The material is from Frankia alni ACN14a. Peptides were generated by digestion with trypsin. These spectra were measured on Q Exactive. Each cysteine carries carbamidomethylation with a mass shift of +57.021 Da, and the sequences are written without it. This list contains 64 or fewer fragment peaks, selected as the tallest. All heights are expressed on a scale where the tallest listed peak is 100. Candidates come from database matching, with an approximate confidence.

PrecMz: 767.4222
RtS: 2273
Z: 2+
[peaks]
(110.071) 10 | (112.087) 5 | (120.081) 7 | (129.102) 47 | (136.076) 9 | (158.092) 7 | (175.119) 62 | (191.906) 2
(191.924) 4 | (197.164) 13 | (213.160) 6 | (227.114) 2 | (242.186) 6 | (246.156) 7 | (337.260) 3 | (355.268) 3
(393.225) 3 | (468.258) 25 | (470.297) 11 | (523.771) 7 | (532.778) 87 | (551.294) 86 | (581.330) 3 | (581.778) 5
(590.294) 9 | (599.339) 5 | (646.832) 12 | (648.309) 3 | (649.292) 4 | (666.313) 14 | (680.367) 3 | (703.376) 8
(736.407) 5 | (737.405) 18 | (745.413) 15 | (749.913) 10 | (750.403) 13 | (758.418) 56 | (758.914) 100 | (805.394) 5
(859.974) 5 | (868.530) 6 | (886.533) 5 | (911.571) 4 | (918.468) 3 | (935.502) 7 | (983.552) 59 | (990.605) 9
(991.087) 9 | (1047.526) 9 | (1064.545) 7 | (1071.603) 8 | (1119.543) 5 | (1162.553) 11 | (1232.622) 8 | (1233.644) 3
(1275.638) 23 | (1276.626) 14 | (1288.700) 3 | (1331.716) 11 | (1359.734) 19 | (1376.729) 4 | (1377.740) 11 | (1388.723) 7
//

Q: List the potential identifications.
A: KILDEIRDGTFAR
How sure: firm, 99%

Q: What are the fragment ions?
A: prec-NH3++ at 758.914, y9++ at 532.778, y5+ at 551.294, y1+ at 175.119, b8+ at 983.552, prec-H2O++ at 758.418, y8++ at 468.258, y11-NH3+ at 1275.638, b12+ at 1359.734, y6+ at 666.313, y11++ at 646.832, b4+ at 470.297, y10-NH3+ at 1162.553, y10++ at 590.294, y9-NH3+ at 1047.526, y12++ at 703.376, y12-NH3+ at 1388.723, immonium F at 120.081, y8+ at 935.502, y2+ at 246.156, y9-H2O++ at 523.771, y9+ at 1064.545, y1-NH3+ at 158.092, b7+ at 868.530, b2+ at 242.186, y7-NH3+ at 805.394, y10-NH3++ at 581.778, b5+ at 599.339, immonium R-NH3 at 112.087, y6-NH3+ at 649.292, y8-NH3+ at 918.468, y6-H2O+ at 648.309, b3-H2O+ at 337.260, b11+ at 1288.700, b5-H2O+ at 581.330, y3+ at 393.225, b3+ at 355.268, b12++ at 680.367